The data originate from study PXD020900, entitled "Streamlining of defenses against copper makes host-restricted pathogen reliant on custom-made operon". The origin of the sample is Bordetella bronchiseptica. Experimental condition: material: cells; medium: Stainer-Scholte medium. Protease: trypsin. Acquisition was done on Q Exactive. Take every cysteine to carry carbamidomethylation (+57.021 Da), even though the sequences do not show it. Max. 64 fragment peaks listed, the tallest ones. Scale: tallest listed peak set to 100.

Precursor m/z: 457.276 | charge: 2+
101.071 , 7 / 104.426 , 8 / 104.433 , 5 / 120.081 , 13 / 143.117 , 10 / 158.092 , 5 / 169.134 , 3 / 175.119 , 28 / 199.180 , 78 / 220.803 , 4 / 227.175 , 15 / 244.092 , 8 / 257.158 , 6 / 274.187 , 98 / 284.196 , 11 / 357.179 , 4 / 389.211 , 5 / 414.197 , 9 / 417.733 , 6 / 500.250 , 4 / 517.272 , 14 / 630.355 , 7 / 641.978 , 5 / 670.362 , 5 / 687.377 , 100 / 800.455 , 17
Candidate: LLGLQDVR (0.99)
Modifications: none
Monoisotopic mass: 912.5393 Da
Bond coverage: 7 of 7
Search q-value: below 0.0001
Protein: Histidine--tRNA ligase (hisS, Q7WHN1)
Position in protein: 158-165
Organism: Bordetella bronchiseptica
Precursor neutral mass: 912.537 Da
Residues whose order the peaks leave open: none
Peaks accounted for:
101.071 , 7 = imm(Q) / 104.426 , 8 = ? / 104.433 , 5 = ? / 120.081 , 13 = ? / 143.117 , 10 = ? / 158.092 , 5 = y1-NH3 / 169.134 , 3 = ? / 175.119 , 28 = y1 / 199.180 , 78 = a2 / 220.803 , 4 = ? / 227.175 , 15 = b2 / 244.092 , 8 = internal QD / 257.158 , 6 = y2-NH3 / 274.187 , 98 = y2 / 284.196 , 11 = b3 / 357.179 , 4 = internal LQD / 389.211 , 5 = y3 / 414.197 , 9 = internal GLQD / 417.733 , 6 = ? / 500.250 , 4 = y4-NH3 / 517.272 , 14 = y4 / 630.355 , 7 = y5 / 641.978 , 5 = ? / 670.362 , 5 = ? / 687.377 , 100 = y6 / 800.455 , 17 = y7